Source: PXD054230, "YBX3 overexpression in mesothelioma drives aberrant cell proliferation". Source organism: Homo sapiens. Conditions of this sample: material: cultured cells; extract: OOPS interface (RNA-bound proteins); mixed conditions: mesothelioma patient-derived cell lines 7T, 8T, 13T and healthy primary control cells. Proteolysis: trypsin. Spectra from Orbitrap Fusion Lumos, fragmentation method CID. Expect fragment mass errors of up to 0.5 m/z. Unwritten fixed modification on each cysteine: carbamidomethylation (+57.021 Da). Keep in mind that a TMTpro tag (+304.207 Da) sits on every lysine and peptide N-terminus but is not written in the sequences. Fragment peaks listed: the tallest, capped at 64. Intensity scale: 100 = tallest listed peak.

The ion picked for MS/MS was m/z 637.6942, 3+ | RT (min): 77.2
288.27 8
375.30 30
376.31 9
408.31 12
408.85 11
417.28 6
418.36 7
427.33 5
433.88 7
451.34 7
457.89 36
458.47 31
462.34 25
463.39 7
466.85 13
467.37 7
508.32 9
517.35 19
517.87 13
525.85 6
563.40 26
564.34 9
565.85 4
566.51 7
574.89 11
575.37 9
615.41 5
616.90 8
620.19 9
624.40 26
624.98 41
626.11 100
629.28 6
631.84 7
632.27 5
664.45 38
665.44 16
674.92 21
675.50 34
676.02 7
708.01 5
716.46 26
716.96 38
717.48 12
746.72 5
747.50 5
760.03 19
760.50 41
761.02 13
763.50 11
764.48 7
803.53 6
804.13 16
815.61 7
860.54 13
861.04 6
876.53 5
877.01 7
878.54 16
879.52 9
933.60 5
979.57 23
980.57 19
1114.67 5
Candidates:
1. LSQLSVTDVTTSSLR - very strong, 99%
Modified residues: only the fixed ones | Elemental formula: C75[13C]7H144N20[15N]2O29 | Calculated mass: 1910.0645 Da | Neutral mass: 1910.061 Da | Residues whose order the peaks leave open: S2-V6, L14-R15
Assignments:
y6 664.45
y3 375.30
y5 563.40
b11-18^2+ 716.46
b9^2+ 624.40
y4 462.34
y9 979.57
b10^2+ 674.92
b7^2+ 517.35
b12-18^2+ 760.03
y8 878.54
y6 isotope 665.44
b6^2+ 466.85
y7 763.50
y8 isotope 879.52
y5 isotope 564.34
y3 isotope 376.31
y2 288.27
b5-18 815.61
b1 418.36
y4 isotope 463.39
b13-18^2+ 803.53
b8-18^2+ 565.85